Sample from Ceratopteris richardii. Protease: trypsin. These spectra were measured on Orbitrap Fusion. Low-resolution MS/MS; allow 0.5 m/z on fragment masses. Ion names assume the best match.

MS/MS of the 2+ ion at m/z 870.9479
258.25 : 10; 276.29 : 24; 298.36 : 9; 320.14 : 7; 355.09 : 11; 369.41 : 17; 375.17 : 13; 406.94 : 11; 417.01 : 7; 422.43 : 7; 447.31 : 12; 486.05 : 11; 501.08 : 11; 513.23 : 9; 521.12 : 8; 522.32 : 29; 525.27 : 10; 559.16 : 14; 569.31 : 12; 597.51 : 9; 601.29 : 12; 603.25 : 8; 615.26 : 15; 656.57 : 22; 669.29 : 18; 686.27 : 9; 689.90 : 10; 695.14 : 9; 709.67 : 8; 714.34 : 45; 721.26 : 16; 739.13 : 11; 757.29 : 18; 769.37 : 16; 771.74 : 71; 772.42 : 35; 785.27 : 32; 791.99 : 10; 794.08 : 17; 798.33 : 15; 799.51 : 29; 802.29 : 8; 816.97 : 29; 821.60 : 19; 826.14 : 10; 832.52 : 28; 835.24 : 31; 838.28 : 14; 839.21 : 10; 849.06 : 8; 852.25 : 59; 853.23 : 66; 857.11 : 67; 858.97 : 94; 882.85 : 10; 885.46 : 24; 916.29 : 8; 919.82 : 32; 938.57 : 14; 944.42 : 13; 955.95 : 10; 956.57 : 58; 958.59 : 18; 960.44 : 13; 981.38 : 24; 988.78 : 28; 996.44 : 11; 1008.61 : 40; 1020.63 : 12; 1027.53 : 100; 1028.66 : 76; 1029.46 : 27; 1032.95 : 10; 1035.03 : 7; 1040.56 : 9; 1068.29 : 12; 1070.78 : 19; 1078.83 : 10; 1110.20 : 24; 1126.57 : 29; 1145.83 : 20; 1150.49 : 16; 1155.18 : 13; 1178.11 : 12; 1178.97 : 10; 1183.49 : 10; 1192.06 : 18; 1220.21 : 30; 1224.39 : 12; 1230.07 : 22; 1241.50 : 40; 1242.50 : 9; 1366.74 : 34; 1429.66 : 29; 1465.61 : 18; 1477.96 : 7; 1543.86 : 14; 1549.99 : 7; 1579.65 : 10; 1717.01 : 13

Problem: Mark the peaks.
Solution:
mz,ion
276.29,y2 +EK
375.17,y3 +V
522.32,y4 +F
669.29,y5 +F
798.33,y6 +E
885.46,y7 +S
956.57,y8 +A
1027.53,y9 +A
1126.57,y10 +V
1241.50,y11 +D
1429.66,y13 +GM
771.74,y14²⁺ +I
821.60,y15²⁺ +V
615.26,b6
714.34,b7 +V
785.27,b8 +A
1366.74,b13
1465.61,b14 +V
1028.66,y9 iso1
1242.50,y11 iso1

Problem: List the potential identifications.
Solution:
1) VVIGMDVAASEFFVEK - 0.99

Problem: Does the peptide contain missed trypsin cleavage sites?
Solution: Missed sites: 0.